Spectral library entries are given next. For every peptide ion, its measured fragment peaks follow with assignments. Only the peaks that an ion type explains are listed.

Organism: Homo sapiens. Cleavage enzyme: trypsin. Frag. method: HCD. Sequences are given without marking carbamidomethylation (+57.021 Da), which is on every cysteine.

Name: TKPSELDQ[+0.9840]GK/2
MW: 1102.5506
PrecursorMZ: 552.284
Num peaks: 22
129.103 823 y1-H2O
157.099 14 PS-CO internal
185.092 16 PS internal
186.125 39 y2-H2O
204.135 51 y2
212.141 105 b2-H2O
230.151 241 b2
296.127 18 PSE-H2O internal
314.136 31 PSE internal
315.168 50 y3-H2O
333.178 51 y3
437.715 191 y8^2
448.206 41 y4
501.766 15 y9^2
542.246 86 PSELD internal
561.293 38 y5
671.295 39 PSELDQ[+0.9840] internal
690.339 19 y6
771.384 11 b7
777.370 74 y7
856.413 58 y8-H2O
874.421 999 y8
Match confidence: 0.99

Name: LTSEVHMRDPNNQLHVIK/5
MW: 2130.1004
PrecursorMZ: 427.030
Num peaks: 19
110.073 999 immonium H
129.104 787 y1-H2O
130.088 549 y1-NH3
147.114 729 y1
187.146 454 a2
215.141 271 b2
260.199 309 y2
350.221 200 LHV internal
359.269 277 y3
496.330 465 y4
534.622 834 y13^3
567.643 339 y14^3
567.978 402 y14^3 iso1
609.415 197 y5
639.668 541 y16^3
732.897 274 y12^2
733.396 427 y12^2 iso1
801.433 200 y13^2
801.933 243 y13^2 iso1
Match confidence: 0.99

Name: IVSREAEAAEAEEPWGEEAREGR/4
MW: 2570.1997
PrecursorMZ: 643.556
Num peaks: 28
173.092 61 EA-CO internal
175.118 54 y1
185.164 152 a2
201.086 163 EA internal
232.140 66 y2
259.092 56 EE internal
272.125 29 AEA internal
330.130 36 EAE internal
396.191 62 y10^3
428.728 44 b8^2
452.216 42 y8^2
528.772 38 b10^2
536.738 35 y9-NH3^2
593.782 999 y10^2
649.297 58 y11-H2O^2
656.377 40 b6
658.300 267 y11^2
713.820 64 y12-H2O^2
722.823 498 y12^2
758.343 516 y13^2
785.410 163 b7
787.024 248 y21^3
822.864 388 y14^2
856.451 306 b8
858.384 124 y15^2
927.486 265 b9
1056.528 130 b10
1127.562 40 b11
Match confidence: 0.99

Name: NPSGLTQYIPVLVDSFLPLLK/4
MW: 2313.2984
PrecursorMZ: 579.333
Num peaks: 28
169.133 823 PV-CO internal
183.149 246 IP-CO internal
197.129 876 PV internal
207.113 55 SF-CO internal
211.145 347 IP internal
212.103 96 b2
235.108 44 SF internal
260.198 262 y2
310.213 445 IPV internal
324.228 198 LPL internal
350.135 60 DSF internal
452.209 53 b5-NH3
469.242 101 b5
470.333 999 y4
524.305 83 PVLVD internal
552.276 87 b6-H2O
583.419 212 y5
680.339 99 b7-H2O
681.327 71 b7-NH3
698.341 337 b7
730.482 86 y6
843.387 79 b8-H2O
844.386 85 b8-NH3
861.406 328 b8
932.544 362 y8
974.497 178 b9
1031.619 99 y9
1144.692 99 y10
Match confidence: 0.99